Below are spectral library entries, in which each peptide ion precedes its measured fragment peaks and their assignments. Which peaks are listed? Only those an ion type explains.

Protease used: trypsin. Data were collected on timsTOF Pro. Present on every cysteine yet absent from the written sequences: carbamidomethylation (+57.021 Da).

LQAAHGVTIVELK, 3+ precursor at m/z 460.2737
ion 1248.689: 19 "y12-NH3"
ion 1247.712: 70 "y12-H2O"
ion 995.575: 60 "y9"
ion 891.508: 32 "b9"
ion 858.522: 100 "y8"
ion 801.507: 25 "y7"
ion 778.405: 47 "b8"
ion 761.385: 11 "b8-NH3"
ion 760.403: 64 "b8-H2O"
ion 702.433: 55 "y6"
ion 677.357: 15 "b7"
ion 601.381: 34 "y5"
ion 569.332: 11 "y11++"
ion 488.298: 23 "y4"
ion 389.232: 14 "y3"
ion 337.158: 16 "int AAHG"
ID confidence: very high, 99%

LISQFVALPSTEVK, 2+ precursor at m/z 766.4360
ion 1531.856: 16 "prec"
ion 1401.757: 27 "y13-NH3"
ion 1305.701: 54 "y12"
ion 1218.668: 19 "y11"
ion 1200.663: 38 "y11-H2O"
ion 1090.608: 70 "y10"
ion 943.543: 92 "y9"
ion 872.510: 35 "b8"
ion 844.468: 95 "y8"
ion 773.438: 66 "y7"
ion 670.388: 13 "b6-H2O"
ion 660.348: 100 "y6"
ion 653.352: 7 "y12++"
ion 644.351: 8 "y12-H2O++"
ion 589.332: 47 "b5"
ion 476.247: 16 "int ISQF"
ion 424.257: 10 "b4-H2O"
ion 415.177: 15 "int PSTE"
ion 375.201: 7 "int QFV"
ion 363.164: 10 "int SQF"
ID confidence: very high, 99%

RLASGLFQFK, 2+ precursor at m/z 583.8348
ion 1166.660: 100 "prec"
ion 1020.552: 18 "b9"
ion 992.555: 7 "y9-H2O"
ion 897.470: 3 "y8"
ion 873.488: 33 "b8"
ion 845.486: 30 "a8"
ion 826.432: 2 "y7"
ion 809.406: 6 "y7-NH3"
ion 745.428: 30 "b7"
ion 728.404: 4 "b7-NH3"
ion 717.434: 24 "a7"
ion 665.351: 2 "y5-NH3"
ion 598.361: 30 "b6"
ion 574.824: 3 "prec-H2O++"
ion 569.303: 7 "y4"
ion 485.277: 10 "b5"
ion 437.247: 2 "b8++"
ion 422.238: 8 "y3"
ion 404.222: 3 "y3-H2O"
ion 373.224: 5 "b7++"
ion 294.179: 7 "y2"
ID confidence: very high, 99%